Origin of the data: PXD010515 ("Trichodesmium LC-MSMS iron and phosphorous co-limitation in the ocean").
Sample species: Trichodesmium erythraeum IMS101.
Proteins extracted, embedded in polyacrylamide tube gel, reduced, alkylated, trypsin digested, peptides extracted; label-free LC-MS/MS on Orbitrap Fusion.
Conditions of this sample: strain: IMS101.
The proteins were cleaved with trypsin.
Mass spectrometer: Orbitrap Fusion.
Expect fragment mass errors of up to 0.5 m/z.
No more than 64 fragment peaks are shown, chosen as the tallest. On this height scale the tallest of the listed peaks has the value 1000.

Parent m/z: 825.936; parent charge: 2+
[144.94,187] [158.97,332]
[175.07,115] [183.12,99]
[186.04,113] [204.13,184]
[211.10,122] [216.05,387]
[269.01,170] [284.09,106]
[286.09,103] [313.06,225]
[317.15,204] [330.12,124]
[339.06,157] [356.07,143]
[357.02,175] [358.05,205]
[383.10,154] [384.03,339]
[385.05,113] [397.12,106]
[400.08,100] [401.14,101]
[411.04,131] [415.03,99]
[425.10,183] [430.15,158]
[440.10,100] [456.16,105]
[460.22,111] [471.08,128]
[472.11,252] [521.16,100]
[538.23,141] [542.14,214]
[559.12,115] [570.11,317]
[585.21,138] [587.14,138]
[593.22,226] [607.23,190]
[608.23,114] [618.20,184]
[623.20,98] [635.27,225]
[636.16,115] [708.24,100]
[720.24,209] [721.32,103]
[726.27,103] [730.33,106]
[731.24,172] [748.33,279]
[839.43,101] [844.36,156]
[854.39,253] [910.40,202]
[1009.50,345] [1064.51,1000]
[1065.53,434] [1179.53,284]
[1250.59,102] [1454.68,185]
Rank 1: SGAANWPLFNYLLGK [0.99]
PTMs: none | Backbone bonds with an ion: 9 of 14 | Taxon: Trichodesmium erythraeum | Order taken from the database: S1-G2, A4-N5, P7-L8, F9-N10, G14-K15
Ion assignments:
[144.94,187][b2] [158.97,332][imm W]
[175.07,115][n/a] [183.12,99][n/a]
[186.04,113][y2-18] [204.13,184][y2]
[211.10,122][n/a] [216.05,387][b3]
[269.01,170][b4-18] [284.09,106][n/a]
[286.09,103][n/a] [313.06,225][n/a]
[317.15,204][y3] [330.12,124][n/a]
[339.06,157][n/a] [356.07,143][n/a]
[357.02,175][n/a] [358.05,205][n/a]
[383.10,154][b5-18] [384.03,339][b5-17]
[385.05,113][b5-17 isotope] [397.12,106][n/a]
[400.08,100][n/a] [401.14,101][b5]
[411.04,131][n/a] [415.03,99][n/a]
[425.10,183][n/a] [430.15,158][y4]
[440.10,100][n/a] [456.16,105][n/a]
[460.22,111][n/a] [471.08,128][n/a]
[472.11,252][n/a] [521.16,100][n/a]
[538.23,141][n/a] [542.14,214][n/a]
[559.12,115][a6] [570.11,317][b6-17]
[585.21,138][n/a] [587.14,138][b6]
[593.22,226][y5] [607.23,190][n/a]
[608.23,114][n/a] [618.20,184][n/a]
[623.20,98][n/a] [635.27,225][n/a]
[636.16,115][n/a] [708.24,100][n/a]
[720.24,209][n/a] [721.32,103][n/a]
[726.27,103][n/a] [730.33,106][n/a]
[731.24,172][n/a] [748.33,279][n/a]
[839.43,101][n/a] [844.36,156][n/a]
[854.39,253][y7] [910.40,202][n/a]
[1009.50,345][n/a] [1064.51,1000][y9]
[1065.53,434][y9 isotope] [1179.53,284][n/a]
[1250.59,102][y10] [1454.68,185][n/a]